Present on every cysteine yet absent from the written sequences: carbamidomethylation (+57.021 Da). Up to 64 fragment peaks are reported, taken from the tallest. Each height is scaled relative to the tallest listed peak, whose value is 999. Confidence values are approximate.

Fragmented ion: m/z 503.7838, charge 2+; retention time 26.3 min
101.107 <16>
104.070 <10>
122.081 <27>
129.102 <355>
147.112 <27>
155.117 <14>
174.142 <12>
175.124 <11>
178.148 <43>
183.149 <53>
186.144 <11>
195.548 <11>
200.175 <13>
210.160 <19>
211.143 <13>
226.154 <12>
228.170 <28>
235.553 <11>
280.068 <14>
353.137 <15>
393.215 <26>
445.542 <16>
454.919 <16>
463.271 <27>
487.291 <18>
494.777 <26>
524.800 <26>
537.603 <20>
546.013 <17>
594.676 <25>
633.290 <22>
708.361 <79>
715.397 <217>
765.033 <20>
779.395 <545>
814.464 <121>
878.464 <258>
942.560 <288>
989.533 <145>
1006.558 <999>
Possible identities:
  KVASVEM(+15.99)VK [very strong]
Modified residues: oxidation on M7
Chemical formula: C43H79N11O14S
Monoisotopic mass: 1005.5529 Da
Cleavages seen: 5 of 8
Taxon: Homo sapiens
Residues the ladder does not order: S4-E6, M7-V8
Marked peaks: 101.107 a1, 129.102 y1-H2O, 147.112 y1, 200.175 a2, 210.160 b2-H2O, 211.143 b2-NH3, 228.170 b2, 393.215 y3, 494.777 parent-H2O^2, 708.361 y6, 715.397 y7-CH4SO, 779.395 y7, 814.464 y8-CH4SO, 878.464 y8, 1006.558 parent

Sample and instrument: The sample derives from Homo sapiens. Experimental condition: strain: Jurkat; material: cells; health: T-cell acute lymphoblastic leukemia; treatment: lysis with Triton X-100; dose: 0.113% (w/v); detergent concentration: high relative to critical micelle concentration; extract: HLA class I immunoprecipitation (W6/32); fraction: pooled even fractions. Note that the peptides were measured with no protease digestion. The data come from Orbitrap Fusion Lumos.